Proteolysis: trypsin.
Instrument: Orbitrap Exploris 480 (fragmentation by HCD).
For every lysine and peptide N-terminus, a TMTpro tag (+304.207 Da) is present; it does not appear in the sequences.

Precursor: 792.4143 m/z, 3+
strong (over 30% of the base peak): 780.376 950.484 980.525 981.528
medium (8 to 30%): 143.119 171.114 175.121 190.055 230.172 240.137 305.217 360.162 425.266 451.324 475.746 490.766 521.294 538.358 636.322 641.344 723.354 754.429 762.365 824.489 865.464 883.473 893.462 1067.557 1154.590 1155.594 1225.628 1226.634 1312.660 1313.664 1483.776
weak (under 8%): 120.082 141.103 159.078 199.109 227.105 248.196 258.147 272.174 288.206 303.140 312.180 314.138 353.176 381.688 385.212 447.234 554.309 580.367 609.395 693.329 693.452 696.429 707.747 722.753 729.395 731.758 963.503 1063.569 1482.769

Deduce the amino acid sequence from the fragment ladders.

Precursor: m/z 792.4143; charge: 3+; neutral mass: 2374.221 Da.

y series, read from the C-terminus, starting from water plus a proton (19.018):
y1 175.121: +156.103 = R
y2 288.206: +113.085 = L/I
y3 425.266: +137.060 = H
y4 554.309: +129.043 = E
y5 641.344: +87.035 = S
y6 754.429: +113.085 = L/I
y7 883.473: +129.044 = E
y8 980.525: +97.052 = P
y9 1067.557: +87.032 = S
y10 1154.590: +87.033 = S
y11 1225.628: +71.038 = A
y12 1312.660: +87.032 = S
y14 1482.769: +170.109 = a gap (could be A + V, or G + L/I, in either order)
From the last y ion to the intact peptide (MH+): 892.46 = an unassigned stretch

Reading from the N-terminal end, the b series starts at a proton (1.007):
b2 521.294: +520.287 = a gap (could be C + L/I, or D + T, or E + S, after taking off the terminal +304.21, in either order)
b3 636.322: +115.028 = D
b4 723.354: +87.032 = S
b5 780.376: +57.022 = G
b6 893.462: +113.086 = L/I
b7 950.484: +57.022 = G
b8 1063.569: +113.085 = L/I

From these steps alone: [gap 520.287]DSGLGLSASSPELSEHLR. Any L could be I.

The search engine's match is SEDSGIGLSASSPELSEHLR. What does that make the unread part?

(+304.21)-SE weighs 520.282, for the gap of 520.287.
The peptide's calculated mass is 2374.194 Da.

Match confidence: 99%
Peak annotations:
y1 +R	175.121
y2 +L	288.206
y3 +H	425.266
y4 +E	554.309
y5 +S	641.344
y6 +L	754.429
y7 +E	883.473
y8 +P	980.525
y8++	490.766
y9 +S	1067.557
y10 +S	1154.590
y11 +A	1225.628
y12 +S	1312.660
y14 +GL	1482.769
b2 +SE	521.294
b3 +D	636.322
b4 +S	723.354
b5 +G	780.376
b6 +I	893.462
b7 +G	950.484
b8 +L	1063.569
y7-H2O	865.464
y8-NH3	963.503
b5-H2O	762.365
int(GI-CO)	143.119
int(SA)	159.078
int(GI)	171.114
int(PE-CO)	199.109
int(PE)	227.105
int(SGI-H2O)	240.137
int(SGI)	258.147
int(SPE)	314.138
int(PELSEH)	693.329
whole tag	305.217
y8 M+1	981.528
y12 M+1	1313.664